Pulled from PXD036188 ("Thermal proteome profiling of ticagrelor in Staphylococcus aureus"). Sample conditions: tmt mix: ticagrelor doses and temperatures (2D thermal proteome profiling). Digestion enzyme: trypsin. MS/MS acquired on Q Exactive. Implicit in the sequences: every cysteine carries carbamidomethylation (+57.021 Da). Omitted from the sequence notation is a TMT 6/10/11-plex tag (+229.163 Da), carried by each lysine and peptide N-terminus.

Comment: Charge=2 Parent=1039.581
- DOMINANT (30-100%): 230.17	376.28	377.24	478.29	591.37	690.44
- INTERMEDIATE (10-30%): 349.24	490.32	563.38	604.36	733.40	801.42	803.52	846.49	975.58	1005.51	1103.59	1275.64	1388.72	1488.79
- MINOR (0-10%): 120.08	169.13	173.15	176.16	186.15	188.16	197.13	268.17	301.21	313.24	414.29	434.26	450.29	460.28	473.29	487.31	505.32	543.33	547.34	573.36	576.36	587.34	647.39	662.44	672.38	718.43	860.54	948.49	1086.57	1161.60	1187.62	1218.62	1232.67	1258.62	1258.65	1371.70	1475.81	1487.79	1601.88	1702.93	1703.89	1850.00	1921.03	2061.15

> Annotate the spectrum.
m/z 120.08: imm F
m/z 230.17: whole tag
m/z 349.24: a(1)
m/z 376.28: y(1)
m/z 377.24: b(1)
m/z 450.29: a(2)
m/z 460.28: b(2)-H2O
m/z 473.29: y(2)-NH3
m/z 478.29: b(2)
m/z 490.32: y(2)
m/z 563.38: a(3)
m/z 573.36: b(3)-H2O
m/z 587.34: y(3)-NH3
m/z 591.37: b(3)
m/z 604.36: y(3)
m/z 662.44: a(4)
m/z 690.44: b(4)
m/z 733.40: y(4)
m/z 803.52: b(5)
m/z 846.49: y(5)
m/z 860.54: b(6)
m/z 975.58: b(7)
m/z 1086.57: y(7)-NH3
m/z 1103.59: y(7)
m/z 1218.62: y(8)
m/z 1232.67: b(9)
m/z 1258.62: y(9)-NH3
m/z 1275.64: y(9)
m/z 1371.70: y(10)-NH3
m/z 1388.72: y(10)
m/z 1487.79: y(11)

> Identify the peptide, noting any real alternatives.
FTIVIGDQELENNK
Match probability: 0.99

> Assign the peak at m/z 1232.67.
m/z 1232.67 = b(9); the first 9 residues (FTIVIGDQE), charge 1+.

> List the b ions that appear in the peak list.
b1, b2, b3, b4, b5, b6, b7 and b9.

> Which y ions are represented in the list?
y1, y2, y3, y4, y5, y7, y8, y9, y10 and y11.